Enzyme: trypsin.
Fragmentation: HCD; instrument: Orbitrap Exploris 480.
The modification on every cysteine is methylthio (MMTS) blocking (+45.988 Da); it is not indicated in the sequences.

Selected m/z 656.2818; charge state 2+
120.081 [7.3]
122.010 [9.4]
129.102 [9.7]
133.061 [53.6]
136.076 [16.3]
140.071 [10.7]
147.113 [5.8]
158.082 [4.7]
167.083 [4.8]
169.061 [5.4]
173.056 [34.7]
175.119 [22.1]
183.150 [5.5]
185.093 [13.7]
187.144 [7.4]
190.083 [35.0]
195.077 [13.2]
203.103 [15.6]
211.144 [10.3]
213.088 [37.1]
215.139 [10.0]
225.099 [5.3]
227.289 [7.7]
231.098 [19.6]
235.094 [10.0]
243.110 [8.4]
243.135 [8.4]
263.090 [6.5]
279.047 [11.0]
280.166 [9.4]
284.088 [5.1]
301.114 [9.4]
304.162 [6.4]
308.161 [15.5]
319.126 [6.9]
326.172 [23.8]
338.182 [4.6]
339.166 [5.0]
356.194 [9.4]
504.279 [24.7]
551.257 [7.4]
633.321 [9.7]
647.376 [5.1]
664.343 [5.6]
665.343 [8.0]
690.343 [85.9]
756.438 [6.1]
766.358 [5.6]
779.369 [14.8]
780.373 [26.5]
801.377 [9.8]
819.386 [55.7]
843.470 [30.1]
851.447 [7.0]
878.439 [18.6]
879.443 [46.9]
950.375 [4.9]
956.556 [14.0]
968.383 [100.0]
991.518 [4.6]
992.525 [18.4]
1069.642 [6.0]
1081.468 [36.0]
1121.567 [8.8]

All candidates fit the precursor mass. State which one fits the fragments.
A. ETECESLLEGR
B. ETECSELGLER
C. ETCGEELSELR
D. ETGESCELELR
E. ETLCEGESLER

It's E: ETLCEGESLER.

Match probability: 99%
Peak annotations:
175.119	y1
304.162	y2
504.279	y4
633.321	y5
690.343	y6
819.386	y7
968.383	y8
1081.468	y9
231.098	b2
308.161	y5-H2O++
801.377	y7-H2O
950.375	y8-H2O
213.088	b2-H2O
326.172	b3-H2O
203.103	a2
187.144	int TL-CO
215.139	int TL
235.094	int LC-CO
243.135	int LE
263.090	int LC
279.047	int CE